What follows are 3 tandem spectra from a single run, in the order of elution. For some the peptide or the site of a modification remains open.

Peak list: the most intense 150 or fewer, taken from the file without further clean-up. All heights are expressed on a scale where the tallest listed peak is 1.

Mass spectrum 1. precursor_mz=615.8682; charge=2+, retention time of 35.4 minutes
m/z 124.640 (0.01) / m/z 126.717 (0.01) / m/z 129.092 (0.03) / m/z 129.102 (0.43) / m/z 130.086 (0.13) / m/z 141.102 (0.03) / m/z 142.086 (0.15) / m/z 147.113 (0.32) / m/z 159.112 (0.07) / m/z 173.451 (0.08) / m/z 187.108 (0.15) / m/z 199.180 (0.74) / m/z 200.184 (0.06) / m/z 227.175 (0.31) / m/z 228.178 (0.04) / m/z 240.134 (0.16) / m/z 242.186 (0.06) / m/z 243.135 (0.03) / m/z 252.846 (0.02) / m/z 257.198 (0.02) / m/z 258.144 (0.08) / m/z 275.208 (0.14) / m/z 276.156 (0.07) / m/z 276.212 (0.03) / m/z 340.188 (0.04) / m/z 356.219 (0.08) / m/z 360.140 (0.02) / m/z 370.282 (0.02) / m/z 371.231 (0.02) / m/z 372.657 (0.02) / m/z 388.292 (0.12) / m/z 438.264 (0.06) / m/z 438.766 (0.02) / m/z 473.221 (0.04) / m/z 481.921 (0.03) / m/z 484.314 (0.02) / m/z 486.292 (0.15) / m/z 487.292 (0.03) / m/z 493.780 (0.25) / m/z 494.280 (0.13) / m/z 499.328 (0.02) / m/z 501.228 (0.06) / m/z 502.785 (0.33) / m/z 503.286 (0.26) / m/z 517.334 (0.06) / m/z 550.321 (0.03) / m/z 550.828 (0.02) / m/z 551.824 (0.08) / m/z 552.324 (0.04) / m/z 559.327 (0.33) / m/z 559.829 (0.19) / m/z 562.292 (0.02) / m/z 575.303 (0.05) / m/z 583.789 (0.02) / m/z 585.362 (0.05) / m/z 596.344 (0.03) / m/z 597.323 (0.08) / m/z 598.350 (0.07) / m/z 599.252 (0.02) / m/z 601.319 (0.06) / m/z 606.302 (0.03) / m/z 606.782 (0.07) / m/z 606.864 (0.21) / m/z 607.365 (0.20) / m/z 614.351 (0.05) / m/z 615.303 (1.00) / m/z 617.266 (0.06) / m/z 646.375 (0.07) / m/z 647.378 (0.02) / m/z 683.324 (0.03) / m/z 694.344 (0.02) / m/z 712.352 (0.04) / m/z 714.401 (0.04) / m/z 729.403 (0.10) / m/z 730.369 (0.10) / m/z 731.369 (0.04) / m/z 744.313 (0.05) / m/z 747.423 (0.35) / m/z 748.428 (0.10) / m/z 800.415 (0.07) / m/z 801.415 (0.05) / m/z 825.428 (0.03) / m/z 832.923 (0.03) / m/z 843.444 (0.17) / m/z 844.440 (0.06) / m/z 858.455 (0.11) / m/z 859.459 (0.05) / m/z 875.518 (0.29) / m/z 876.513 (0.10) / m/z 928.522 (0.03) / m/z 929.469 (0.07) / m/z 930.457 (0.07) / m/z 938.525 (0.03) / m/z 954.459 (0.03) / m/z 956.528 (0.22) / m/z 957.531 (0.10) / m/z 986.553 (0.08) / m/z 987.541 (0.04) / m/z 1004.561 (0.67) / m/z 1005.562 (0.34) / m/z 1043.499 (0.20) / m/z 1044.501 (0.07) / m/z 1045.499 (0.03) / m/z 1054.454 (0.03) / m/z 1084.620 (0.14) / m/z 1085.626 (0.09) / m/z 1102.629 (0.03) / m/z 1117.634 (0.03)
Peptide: LIEKTEELKK
Match probability: 99%
Other candidates: -
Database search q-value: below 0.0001; Protein's organism: Enterocloster hominis; Observed mass: 1229.722 Da; Stretches of unproven order: none
Fragment ions:
m/z 129.102: y1-H2O
m/z 130.086: y1-NH3
m/z 147.113: y1
m/z 199.180: a2
m/z 200.184: a2 isotope
m/z 227.175: b2
m/z 228.178: b2 isotope
m/z 240.134: int EK-H2O
m/z 242.186: int LK
m/z 243.135: int IE
m/z 257.198: y2-H2O
m/z 258.144: int EK
m/z 275.208: y2
m/z 276.212: y2 isotope
m/z 356.219: b3
m/z 360.140: int TEE
m/z 370.282: y3-H2O
m/z 371.231: int IEK
m/z 388.292: y3
m/z 438.264: y7++
m/z 438.766: y7++ isotope
m/z 473.221: int TEEL
m/z 484.314: b4
m/z 493.780: y8-H2O++
m/z 494.280: y8-H2O++ isotope
m/z 499.328: y4-H2O
m/z 502.785: y8++
m/z 503.286: y8++ isotope
m/z 517.334: y4
m/z 550.321: y9-H2O++
m/z 559.327: y9++
m/z 559.829: y9++ isotope
m/z 585.362: b5
m/z 606.864: precursor-H2O++
m/z 607.365: precursor-H2O++ isotope
m/z 646.375: y5
m/z 647.378: y5 isotope
m/z 714.401: b6
m/z 747.423: y6
m/z 748.428: y6 isotope
m/z 825.428: b7-H2O
m/z 843.444: b7
m/z 844.440: b7 isotope
m/z 875.518: y7
m/z 938.525: b8-H2O
m/z 956.528: b8
m/z 957.531: b8 isotope
m/z 986.553: y8-H2O
m/z 987.541: y8-NH3
m/z 1004.561: y8
m/z 1005.562: y8 isotope
m/z 1084.620: b9
m/z 1085.626: b9 isotope
m/z 1117.634: y9

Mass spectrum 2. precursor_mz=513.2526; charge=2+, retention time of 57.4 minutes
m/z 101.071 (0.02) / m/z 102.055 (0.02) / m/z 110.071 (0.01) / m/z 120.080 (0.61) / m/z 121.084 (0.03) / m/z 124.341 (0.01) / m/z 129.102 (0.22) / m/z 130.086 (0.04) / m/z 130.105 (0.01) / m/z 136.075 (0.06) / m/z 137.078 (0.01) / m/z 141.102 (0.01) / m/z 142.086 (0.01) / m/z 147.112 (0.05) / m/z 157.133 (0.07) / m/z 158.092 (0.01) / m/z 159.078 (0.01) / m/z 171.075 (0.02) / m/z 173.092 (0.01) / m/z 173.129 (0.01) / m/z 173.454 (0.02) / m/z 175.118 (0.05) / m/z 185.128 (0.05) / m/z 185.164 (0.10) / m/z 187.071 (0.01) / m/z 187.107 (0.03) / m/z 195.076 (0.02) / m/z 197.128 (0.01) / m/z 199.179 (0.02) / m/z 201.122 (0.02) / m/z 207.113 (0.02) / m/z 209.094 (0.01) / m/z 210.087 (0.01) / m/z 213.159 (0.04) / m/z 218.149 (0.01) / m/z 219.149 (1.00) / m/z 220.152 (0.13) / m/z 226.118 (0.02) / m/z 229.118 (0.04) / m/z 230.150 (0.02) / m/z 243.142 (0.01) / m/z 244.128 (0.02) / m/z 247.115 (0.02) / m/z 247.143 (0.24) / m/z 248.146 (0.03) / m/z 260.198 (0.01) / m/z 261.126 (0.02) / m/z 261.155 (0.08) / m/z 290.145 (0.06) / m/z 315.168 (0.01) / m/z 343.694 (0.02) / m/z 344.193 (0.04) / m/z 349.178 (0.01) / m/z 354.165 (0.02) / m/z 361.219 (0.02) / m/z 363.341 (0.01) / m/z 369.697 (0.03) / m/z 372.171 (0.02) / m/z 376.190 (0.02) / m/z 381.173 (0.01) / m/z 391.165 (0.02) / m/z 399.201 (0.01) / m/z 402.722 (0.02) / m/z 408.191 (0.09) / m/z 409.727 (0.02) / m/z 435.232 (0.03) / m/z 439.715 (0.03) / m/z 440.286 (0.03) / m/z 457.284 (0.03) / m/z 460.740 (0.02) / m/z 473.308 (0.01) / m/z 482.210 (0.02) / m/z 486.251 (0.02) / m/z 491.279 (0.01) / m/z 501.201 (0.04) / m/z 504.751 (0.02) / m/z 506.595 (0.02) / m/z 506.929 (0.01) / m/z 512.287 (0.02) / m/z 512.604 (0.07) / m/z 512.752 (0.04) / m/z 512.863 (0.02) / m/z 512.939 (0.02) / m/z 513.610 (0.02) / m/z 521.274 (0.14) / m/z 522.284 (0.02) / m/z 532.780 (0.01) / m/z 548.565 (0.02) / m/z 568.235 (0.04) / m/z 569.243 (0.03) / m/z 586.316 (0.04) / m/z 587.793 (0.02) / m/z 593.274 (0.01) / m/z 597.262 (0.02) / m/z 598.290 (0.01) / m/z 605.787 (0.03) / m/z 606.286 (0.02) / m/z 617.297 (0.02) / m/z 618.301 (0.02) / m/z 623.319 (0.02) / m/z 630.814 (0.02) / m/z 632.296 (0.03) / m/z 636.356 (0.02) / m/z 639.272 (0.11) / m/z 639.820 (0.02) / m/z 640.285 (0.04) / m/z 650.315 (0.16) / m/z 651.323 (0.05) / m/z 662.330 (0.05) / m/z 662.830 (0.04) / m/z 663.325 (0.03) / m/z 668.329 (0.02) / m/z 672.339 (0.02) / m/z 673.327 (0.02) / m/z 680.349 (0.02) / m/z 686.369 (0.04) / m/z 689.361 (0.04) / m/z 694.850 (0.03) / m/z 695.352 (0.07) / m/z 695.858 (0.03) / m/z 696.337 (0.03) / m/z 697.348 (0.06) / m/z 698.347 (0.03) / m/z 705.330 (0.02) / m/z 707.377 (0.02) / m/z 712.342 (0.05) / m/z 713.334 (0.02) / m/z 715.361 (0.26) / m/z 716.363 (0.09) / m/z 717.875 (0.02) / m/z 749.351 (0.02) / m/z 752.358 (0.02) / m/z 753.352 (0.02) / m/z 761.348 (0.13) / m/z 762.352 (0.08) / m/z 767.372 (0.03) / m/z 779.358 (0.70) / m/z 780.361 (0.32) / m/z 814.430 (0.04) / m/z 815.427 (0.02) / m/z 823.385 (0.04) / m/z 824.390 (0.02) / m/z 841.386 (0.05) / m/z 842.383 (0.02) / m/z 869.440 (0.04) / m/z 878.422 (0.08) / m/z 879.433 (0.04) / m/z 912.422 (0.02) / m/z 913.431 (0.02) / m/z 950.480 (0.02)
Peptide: FVEELM(+15.99)NK
Match probability: 99%
Other candidates: -
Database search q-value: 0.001; Protein's organism: Enterocloster citroniae; Observed mass: 1024.491 Da; Stretches of unproven order: none
Fragment ions:
m/z 102.055: E immonium
m/z 120.080: F immonium
m/z 121.084: F immonium isotope
m/z 129.102: y1-H2O
m/z 130.086: y1-NH3
m/z 130.105: y1-H2O isotope
m/z 147.112: y1
m/z 201.122: int VE-CO
m/z 219.149: a2
m/z 220.152: a2 isotope
m/z 229.118: int VE
m/z 244.128: y2-NH3
m/z 247.143: b2
m/z 248.146: b2 isotope
m/z 261.126: int LM(+15.99)
m/z 261.155: y2
m/z 344.193: y3-CH4SO
m/z 376.190: b3
m/z 381.173: y6-H2O++
m/z 391.165: y3-NH3
m/z 408.191: y3
m/z 439.715: y7++
m/z 521.274: y4
m/z 586.316: y5-CH4SO
m/z 650.315: y5
m/z 651.323: y5 isotope
m/z 715.361: y6-CH4SO
m/z 716.363: y6-CH4SO isotope
m/z 761.348: y6-H2O
m/z 762.352: y6-H2O isotope
m/z 779.358: y6
m/z 780.361: y6 isotope
m/z 814.430: y7-CH4SO
m/z 815.427: y7-CH4SO isotope
m/z 878.422: y7
m/z 879.433: y7 isotope

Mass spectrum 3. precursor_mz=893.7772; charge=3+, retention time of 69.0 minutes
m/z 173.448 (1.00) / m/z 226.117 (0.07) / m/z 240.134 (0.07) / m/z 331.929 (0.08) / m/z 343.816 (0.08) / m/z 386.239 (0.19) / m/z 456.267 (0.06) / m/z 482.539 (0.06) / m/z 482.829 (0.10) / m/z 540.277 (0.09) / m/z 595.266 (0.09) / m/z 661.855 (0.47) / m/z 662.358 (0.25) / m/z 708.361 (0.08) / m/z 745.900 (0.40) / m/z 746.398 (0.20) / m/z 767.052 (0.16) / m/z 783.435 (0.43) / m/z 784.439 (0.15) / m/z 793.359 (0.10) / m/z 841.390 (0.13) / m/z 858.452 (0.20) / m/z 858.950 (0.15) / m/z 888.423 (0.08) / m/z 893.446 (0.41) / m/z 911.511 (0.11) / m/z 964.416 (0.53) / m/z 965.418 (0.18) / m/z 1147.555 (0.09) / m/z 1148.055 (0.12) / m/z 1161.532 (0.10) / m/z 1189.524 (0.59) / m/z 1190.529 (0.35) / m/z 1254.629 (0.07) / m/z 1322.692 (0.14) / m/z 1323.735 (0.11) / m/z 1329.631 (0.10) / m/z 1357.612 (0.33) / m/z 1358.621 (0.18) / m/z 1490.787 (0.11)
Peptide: RFEC[+58.0055]IGEAPGAPAPNAEKPAASAPAAK
Match probability: 60%
Other candidates: something unlisted (prob. 40%)
Observed mass: 2678.310 Da
Fragment ions:
m/z 226.117: int APG
m/z 240.134: int APA
m/z 386.239: y4
m/z 456.267: y10++
m/z 540.277: int PNAEK
m/z 595.266: b11++
m/z 661.855: y14++
m/z 662.358: y14++ isotope
m/z 745.900: y16++
m/z 746.398: y16++ isotope
m/z 783.435: y9
m/z 784.439: y9 isotope
m/z 858.452: y19++
m/z 858.950: y19++ isotope
m/z 964.416: b8
m/z 965.418: b8 isotope
m/z 1147.555: b23++
m/z 1148.055: b23++ isotope
m/z 1161.532: a11
m/z 1189.524: b11
m/z 1190.529: b11 isotope
m/z 1322.692: y14
m/z 1357.612: b13
m/z 1358.621: b13 isotope
m/z 1490.787: y16

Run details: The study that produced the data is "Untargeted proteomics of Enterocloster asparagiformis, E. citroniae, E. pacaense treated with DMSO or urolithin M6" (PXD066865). Sample details: material: cell lysate; treatment: vehicle (DMSO); time: 4 h. Peptides were generated by digestion with trypsin. The peptides were measured on Orbitrap Fusion.